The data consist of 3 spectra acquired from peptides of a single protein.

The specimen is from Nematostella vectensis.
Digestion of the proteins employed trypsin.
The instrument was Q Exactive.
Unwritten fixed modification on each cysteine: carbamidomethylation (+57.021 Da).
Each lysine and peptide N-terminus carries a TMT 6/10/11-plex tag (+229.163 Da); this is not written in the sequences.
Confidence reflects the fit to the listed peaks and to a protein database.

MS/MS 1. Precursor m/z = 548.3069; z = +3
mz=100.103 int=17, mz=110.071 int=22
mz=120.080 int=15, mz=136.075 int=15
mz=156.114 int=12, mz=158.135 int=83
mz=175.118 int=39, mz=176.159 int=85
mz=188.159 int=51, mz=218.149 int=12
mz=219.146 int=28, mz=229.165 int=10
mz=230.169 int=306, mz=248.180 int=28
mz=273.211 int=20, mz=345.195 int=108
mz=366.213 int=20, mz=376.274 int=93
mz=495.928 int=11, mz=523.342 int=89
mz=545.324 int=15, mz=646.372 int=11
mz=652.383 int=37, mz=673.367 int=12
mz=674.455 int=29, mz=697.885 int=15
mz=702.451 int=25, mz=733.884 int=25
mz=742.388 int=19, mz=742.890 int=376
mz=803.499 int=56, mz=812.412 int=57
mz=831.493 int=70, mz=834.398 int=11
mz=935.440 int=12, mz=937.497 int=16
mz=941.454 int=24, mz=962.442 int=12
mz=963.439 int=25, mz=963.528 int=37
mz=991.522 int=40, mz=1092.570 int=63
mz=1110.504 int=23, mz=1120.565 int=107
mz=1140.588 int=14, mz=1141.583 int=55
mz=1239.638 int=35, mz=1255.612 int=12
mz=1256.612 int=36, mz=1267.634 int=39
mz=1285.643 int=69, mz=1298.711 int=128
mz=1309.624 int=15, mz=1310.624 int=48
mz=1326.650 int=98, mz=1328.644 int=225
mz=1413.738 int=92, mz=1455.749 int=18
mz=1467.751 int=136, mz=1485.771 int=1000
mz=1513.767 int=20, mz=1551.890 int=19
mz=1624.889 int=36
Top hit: DKECEFK, 0.99
Assignments:
| m/z | ion |
|---|---|
| 120.080 | immonium F |
| 230.169 | whole tag |
| 345.195 | b1 |
| 376.274 | y1 |
| 523.342 | y2 |
| 652.383 | y3 |
| 674.455 | a2 |
| 702.451 | b2 |
| 803.499 | a3 |
| 812.412 | y4 |
| 831.493 | b3 |
| 941.454 | y5 |
| 963.528 | a4 |
| 991.522 | b4 |
| 1092.570 | a5 |
| 1120.565 | b5 |
| 1239.638 | a6 |
| 1267.634 | b6 |
| 1298.711 | y6 |

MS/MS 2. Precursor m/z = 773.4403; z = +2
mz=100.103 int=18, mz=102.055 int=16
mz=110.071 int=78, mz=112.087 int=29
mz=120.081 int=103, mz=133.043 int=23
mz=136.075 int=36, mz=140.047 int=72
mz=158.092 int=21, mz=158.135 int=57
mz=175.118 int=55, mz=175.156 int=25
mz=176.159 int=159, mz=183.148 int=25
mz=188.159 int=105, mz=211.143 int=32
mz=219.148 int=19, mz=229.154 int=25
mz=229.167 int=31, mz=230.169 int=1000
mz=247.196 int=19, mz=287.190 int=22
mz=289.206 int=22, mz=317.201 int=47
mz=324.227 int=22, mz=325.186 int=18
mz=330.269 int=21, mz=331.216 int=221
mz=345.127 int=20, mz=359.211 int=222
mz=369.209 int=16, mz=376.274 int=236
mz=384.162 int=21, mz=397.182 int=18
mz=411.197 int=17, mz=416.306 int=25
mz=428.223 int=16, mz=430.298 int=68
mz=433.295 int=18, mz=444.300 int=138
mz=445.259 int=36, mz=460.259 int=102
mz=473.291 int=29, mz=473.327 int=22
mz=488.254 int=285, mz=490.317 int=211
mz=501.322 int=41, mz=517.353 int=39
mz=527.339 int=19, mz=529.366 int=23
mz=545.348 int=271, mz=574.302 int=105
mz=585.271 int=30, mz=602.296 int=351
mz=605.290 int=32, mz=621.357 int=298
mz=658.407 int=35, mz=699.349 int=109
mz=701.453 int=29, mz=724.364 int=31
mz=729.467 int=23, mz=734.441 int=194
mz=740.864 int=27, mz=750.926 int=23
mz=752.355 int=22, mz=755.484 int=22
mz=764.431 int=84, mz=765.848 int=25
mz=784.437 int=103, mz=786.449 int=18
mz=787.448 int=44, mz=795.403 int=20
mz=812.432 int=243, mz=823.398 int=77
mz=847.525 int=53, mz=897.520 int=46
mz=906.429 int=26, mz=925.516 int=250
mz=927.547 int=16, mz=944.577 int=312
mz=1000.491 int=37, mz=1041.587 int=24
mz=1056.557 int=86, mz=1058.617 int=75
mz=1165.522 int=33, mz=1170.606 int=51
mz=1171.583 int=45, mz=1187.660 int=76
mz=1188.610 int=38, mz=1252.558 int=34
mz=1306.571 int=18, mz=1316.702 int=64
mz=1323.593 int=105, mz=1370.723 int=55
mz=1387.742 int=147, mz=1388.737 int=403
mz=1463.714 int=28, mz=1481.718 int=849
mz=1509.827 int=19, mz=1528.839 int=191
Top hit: EENPLLMNK, 0.99
Assignments:
| m/z | ion |
|---|---|
| 102.055 | immonium E |
| 230.169 | whole tag |
| 324.227 | internal-PLL |
| 325.186 | internal-NPL |
| 331.216 | a1 |
| 359.211 | b1 |
| 376.274 | y1 |
| 460.259 | a2 |
| 473.291 | y2-17 |
| 488.254 | b2 |
| 490.317 | y2 |
| 574.302 | a3 |
| 585.271 | b3-17 |
| 602.296 | b3 |
| 621.357 | y3 |
| 699.349 | b4 |
| 734.441 | y4 |
| 764.431 | precursor-18(2+) |
| 784.437 | a5 |
| 795.403 | b5-17 |
| 812.432 | b5 |
| 847.525 | y5 |
| 897.520 | a6 |
| 925.516 | b6 |
| 927.547 | y6-17 |
| 944.577 | y6 |
| 1041.587 | y7-17 |
| 1056.557 | b7 |
| 1058.617 | y7 |
| 1170.606 | b8 |
| 1187.660 | y8 |

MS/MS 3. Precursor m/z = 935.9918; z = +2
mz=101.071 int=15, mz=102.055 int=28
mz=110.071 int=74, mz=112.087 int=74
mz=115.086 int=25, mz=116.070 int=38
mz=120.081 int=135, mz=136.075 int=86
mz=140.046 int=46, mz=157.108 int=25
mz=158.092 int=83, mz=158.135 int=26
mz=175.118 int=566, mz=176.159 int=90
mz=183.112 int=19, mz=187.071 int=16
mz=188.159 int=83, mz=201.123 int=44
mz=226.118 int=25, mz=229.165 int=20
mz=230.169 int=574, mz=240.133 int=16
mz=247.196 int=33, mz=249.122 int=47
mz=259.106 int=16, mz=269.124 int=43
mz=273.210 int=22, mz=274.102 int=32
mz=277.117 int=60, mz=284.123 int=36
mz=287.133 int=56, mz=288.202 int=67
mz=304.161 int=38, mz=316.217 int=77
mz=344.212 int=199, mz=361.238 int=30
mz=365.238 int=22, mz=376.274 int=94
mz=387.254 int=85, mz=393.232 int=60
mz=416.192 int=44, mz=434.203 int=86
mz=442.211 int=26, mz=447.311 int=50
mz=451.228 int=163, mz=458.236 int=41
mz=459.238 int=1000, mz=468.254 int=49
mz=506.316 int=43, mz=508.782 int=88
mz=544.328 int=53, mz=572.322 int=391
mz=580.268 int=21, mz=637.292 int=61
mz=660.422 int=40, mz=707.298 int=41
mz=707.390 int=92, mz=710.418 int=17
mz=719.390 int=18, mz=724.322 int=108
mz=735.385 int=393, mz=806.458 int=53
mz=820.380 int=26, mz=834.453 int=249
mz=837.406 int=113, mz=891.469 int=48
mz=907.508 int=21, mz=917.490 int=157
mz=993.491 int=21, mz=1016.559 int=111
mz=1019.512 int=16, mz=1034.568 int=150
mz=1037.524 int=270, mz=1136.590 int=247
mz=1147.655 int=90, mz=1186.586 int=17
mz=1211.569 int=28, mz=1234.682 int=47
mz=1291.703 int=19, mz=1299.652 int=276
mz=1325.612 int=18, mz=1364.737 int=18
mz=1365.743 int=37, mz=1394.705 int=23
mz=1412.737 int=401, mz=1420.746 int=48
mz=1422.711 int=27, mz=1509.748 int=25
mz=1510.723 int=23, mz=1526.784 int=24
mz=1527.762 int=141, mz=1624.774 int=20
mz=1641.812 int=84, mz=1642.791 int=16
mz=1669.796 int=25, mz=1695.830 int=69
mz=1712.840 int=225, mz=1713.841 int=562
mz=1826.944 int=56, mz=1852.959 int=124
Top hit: NDLYVTVLSGEFER, 0.99
Assignments:
| m/z | ion |
|---|---|
| 102.055 | immonium E |
| 112.087 | immonium R-17 |
| 120.081 | immonium F |
| 136.075 | immonium Y |
| 157.108 | y1-18 |
| 158.092 | y1-17 |
| 175.118 | y1 |
| 183.112 | internal-VT-18 |
| 187.071 | internal-GE |
| 201.123 | internal-VT |
| 230.169 | whole tag |
| 249.122 | internal-EF-28 |
| 259.106 | internal-EF-18 |
| 274.102 | internal-SGE |
| 277.117 | internal-EF |
| 287.133 | y2-17 |
| 304.161 | y2 |
| 316.217 | a1 |
| 344.212 | b1 |
| 434.203 | y3-17 |
| 442.211 | b2-17 |
| 451.228 | y3 |
| 459.238 | b2 |
| 544.328 | a3 |
| 572.322 | b3 |
| 580.268 | y4 |
| 637.292 | y5 |
| 707.298 | y6-17 |
| 707.390 | a4 |
| 724.322 | y6 |
| 735.385 | b4 |
| 806.458 | a5 |
| 820.380 | y7-17 |
| 834.453 | b5 |
| 837.406 | y7 |
| 917.490 | b6-18 |
| 1016.559 | b7-18 |
| 1019.512 | y9-18 |
| 1034.568 | b7 |
| 1037.524 | y9 |
| 1136.590 | y10 |
| 1147.655 | b8 |
| 1234.682 | b9 |
| 1291.703 | b10 |
| 1299.652 | y11 |
| 1412.737 | y12 |
| 1420.746 | b11 |
| 1509.748 | y13-18 |
| 1510.723 | y13-17 |
| 1527.762 | y13 |

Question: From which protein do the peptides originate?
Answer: Dedicator of cytokinesis 1 (NEMVEDRAFT_v1g159083, A7RIE1).